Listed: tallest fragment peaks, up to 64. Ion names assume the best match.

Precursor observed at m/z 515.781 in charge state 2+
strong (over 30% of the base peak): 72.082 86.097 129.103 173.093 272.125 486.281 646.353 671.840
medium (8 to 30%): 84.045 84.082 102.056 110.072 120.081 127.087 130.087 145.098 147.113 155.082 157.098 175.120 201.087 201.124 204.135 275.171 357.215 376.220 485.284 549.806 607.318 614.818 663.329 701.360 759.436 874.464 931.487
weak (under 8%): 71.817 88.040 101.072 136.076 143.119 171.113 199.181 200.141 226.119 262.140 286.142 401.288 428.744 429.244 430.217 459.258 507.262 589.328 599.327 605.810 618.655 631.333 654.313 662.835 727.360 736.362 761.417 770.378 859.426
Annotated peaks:
* 147.11 = y1 +K
* 204.14 = y2 +G
* 275.17 = y3 +A
* 376.22 = y4 +T
* 589.33 = y6 +NV
* 646.35 = y7 +G
* 759.44 = y8 +L
* 874.46 = y9 +D
* 931.49 = y10 +G
* 157.10 = b2 +VG
* 272.13 = b3 +D
* 130.09 = y1-NH3
* 129.10 = a2
* 507.26 = parent-NH3²⁺
* 143.12 = int LG-CO
* 145.10 = int TA-CO
* 155.08 = int TA-H2O
* 171.11 = int LG
* 173.09 = int TA
* 201.12 = int VT
* 286.14 = int GDL
* 72.08 = immonium V
* 84.08 = immonium K-NH3
* 86.10 = immonium L/I
* 88.04 = immonium D
Match: VGDLGNVTAGK
Confidence: 99%
Could also be: none
PTMs: none; Formula: C43H75N13O16; Calculated monoisotopic mass: 1029.5455 Da; Explained intensity: 58%; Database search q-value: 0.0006; Protein's organism: Mus musculus; Precursor neutral mass: 1029.547 Da; Residues whose order the peaks leave open: N6-V7

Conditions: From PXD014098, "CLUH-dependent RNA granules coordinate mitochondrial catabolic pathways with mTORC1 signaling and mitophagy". Organism of origin: Mus musculus. Sample conditions: material: primary hepatocytes; genotype: liver-specific Cluh knockout. For digestion, trypsin was used. Instrument: Q Exactive (fragmentation by HCD).